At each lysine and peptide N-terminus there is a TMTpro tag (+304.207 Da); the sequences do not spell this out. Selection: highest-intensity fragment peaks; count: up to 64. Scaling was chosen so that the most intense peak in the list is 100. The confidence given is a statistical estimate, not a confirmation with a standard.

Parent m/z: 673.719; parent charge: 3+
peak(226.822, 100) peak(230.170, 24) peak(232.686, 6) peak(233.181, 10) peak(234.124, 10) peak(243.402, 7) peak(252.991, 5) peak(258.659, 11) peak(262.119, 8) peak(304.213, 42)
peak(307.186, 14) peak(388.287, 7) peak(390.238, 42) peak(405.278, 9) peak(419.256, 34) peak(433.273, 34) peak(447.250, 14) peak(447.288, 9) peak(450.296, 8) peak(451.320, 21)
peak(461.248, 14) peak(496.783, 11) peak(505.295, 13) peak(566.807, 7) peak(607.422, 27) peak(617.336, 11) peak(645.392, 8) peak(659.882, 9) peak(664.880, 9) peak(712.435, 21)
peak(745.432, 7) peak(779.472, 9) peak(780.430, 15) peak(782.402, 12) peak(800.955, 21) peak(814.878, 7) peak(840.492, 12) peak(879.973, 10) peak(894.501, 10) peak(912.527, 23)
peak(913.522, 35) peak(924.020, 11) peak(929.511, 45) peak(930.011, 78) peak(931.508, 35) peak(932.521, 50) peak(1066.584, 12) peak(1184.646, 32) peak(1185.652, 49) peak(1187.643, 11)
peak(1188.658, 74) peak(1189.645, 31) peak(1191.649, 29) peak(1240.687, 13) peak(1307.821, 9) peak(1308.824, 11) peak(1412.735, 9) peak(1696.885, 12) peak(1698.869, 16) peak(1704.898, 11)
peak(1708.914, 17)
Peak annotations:
y4++: 390.238
y2++: 304.213
b2: 419.256
y2: 607.422
y12++: 800.955
b5: 712.435
b10: 1240.687
y7: 1066.584
b6: 840.492
y5: 894.501
y4: 779.472
b12: 1412.735
Best candidate: GGPPVQITADGDKR - near certain
Bonds covered: 7 of 13; Protein match: Uncharacterized protein (Bd2573, Q6MK40); Species: Bdellovibrio bacteriovorus; Precursor neutral mass: 2018.135 Da; Order not shown by the fragments: G1-G2, P3-V5, T8-A9, G11-D12, K13-R14

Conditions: Proteins were subjected to digestion with trypsin. Spectra were acquired on Orbitrap Fusion Lumos.